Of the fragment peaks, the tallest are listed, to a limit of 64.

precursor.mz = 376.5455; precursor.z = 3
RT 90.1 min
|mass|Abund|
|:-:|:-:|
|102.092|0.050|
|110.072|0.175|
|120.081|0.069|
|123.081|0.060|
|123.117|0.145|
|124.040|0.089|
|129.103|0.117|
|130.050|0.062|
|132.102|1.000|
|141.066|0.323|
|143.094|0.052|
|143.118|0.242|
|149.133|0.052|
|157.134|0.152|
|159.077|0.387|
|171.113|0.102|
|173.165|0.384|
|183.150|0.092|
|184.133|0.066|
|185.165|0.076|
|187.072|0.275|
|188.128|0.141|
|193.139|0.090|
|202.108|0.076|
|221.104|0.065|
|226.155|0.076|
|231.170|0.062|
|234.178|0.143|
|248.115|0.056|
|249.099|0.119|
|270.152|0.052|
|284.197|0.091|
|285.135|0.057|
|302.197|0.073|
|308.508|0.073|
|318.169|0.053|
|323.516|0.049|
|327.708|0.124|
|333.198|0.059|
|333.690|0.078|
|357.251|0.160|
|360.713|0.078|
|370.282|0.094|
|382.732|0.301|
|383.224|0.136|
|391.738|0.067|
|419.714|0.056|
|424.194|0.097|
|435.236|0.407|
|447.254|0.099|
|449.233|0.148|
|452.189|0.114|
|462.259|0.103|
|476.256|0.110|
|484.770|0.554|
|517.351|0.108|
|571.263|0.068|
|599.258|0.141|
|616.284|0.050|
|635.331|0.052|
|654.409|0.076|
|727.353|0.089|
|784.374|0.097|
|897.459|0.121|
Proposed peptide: GEQHFKGLVL
Probability: 0.99
Calculated mass: 1126.6135 Da
Precursor mass error: +1.0 ppm
Bonds covered: 7 of 9
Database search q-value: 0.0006
Source protein: Albumin (Alb, P07724)
Location: 39-48
Residues the ladder does not order: G1-E2, Q3-H4
Ion assignments: imm. H 110.072 | imm. F 120.081 | y1 132.102 | a2 159.077 | b2 187.072 | y2 231.170 | a4 424.194 | b8++ 449.233 | b4 452.189 | a5 571.263 | b5 599.258 | b6 727.353 | b7 784.374 | b8 897.459

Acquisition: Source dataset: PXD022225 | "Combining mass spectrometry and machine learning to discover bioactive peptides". The sample was taken from Mus musculus. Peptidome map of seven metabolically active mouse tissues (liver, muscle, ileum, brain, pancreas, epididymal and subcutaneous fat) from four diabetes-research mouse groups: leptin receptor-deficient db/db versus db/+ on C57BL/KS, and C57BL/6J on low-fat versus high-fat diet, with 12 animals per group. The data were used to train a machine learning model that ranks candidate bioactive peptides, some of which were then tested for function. Keep in mind that nobody digested this sample with a protease before measuring it. Peptides were fragmented with HCD.